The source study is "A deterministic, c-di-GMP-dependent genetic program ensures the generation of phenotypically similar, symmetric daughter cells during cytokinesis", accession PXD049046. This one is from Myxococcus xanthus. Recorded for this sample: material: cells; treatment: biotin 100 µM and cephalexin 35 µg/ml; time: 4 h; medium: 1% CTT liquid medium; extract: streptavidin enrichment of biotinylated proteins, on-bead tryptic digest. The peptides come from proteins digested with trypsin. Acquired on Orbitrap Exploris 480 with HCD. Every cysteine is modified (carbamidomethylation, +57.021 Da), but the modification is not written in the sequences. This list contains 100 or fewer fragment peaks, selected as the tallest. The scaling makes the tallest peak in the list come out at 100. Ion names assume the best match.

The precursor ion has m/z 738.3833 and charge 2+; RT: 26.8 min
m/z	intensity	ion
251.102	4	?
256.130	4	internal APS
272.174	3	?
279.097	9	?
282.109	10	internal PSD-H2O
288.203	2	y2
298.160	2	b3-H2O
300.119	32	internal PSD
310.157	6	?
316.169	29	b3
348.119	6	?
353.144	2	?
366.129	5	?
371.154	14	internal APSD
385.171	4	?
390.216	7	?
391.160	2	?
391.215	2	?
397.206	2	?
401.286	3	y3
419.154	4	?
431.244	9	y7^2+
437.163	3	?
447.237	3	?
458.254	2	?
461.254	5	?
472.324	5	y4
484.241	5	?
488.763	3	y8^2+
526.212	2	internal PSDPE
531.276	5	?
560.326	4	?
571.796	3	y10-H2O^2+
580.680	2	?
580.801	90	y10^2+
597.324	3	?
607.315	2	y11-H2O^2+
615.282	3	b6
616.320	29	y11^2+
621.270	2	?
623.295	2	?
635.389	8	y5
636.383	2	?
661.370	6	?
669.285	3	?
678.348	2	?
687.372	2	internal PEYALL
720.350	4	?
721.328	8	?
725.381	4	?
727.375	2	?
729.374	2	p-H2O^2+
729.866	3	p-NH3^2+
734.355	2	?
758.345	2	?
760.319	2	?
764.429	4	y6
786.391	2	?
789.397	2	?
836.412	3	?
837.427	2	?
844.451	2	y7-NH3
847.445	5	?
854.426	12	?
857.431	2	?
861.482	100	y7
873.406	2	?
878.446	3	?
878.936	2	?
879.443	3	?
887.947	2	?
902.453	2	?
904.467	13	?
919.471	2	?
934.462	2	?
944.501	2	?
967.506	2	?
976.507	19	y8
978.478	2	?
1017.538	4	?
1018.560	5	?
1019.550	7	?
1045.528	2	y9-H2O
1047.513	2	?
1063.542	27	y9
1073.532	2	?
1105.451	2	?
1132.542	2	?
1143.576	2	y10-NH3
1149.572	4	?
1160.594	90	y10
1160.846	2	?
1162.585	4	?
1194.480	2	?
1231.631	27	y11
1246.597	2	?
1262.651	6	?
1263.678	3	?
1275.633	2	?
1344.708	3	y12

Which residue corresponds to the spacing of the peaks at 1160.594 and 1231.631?
Peak-to-peak difference 71.037; matches alanine (A), residue mass 71.037.

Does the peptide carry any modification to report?
The answer is no.

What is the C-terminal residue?
R, arginine.

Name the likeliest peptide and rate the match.
MLAPSDPEYALLR
Confidence: 0.99
Likely co-fragmented peptide: SKELTTEIDNNIEQISSYK [z=3] - y3 397.206, y4 484.241, y5 597.324, y6 725.381, b7 789.397, y7 854.426, y8 967.506